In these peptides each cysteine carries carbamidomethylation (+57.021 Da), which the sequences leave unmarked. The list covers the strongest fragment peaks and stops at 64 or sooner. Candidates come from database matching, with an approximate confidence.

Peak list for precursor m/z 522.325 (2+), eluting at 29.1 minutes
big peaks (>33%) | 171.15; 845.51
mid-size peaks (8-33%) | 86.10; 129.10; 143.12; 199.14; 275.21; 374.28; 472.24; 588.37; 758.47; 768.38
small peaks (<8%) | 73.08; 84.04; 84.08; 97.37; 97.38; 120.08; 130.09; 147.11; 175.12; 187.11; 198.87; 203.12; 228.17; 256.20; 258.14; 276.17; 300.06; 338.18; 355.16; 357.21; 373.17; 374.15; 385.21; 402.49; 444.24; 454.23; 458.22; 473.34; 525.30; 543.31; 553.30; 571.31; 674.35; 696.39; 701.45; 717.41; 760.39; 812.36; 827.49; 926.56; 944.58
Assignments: 147.11 y(1) +K, 275.21 y(2) +K, 374.28 y(3) +V, 473.34 y(4) +V, 588.37 y(5) +D, 701.45 y(6) +I, 758.47 y(7) +G, 845.51 y(8) +S, 944.58 y(9) +V, 199.14 b(2) +VV, 571.31 b(6), 129.10 y(1)-18, 130.09 y(1)-17, 926.56 y(9)-18, 553.30 b(6)-18, 171.15 a(2), 543.31 a(6), 187.11 int(VS), 228.17 int(VK), 258.14 int(SGI), 357.21 int(VSGI), 373.17 int(SGID), 385.21 int(GIDV), 84.08 imm K-17, 86.10 imm L/I
Possible peptides: {"VVSGIDVVKK": 0.99}
Mods: none; Molecular formula: C47H86N12O14; Theoretical neutral mass: 1042.6386 Da; Bonds covered: 9 of 9; Taxon: Schistosoma mansoni; Order not fixed by the main ion series: none

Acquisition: This sample is of Schistosoma mansoni origin. Conditions of this sample: material: esophageal fragment of adult worm; time: adult, 45 days after mouse infection. The digest was prepared with trypsin. Source instrument: Q Exactive HF.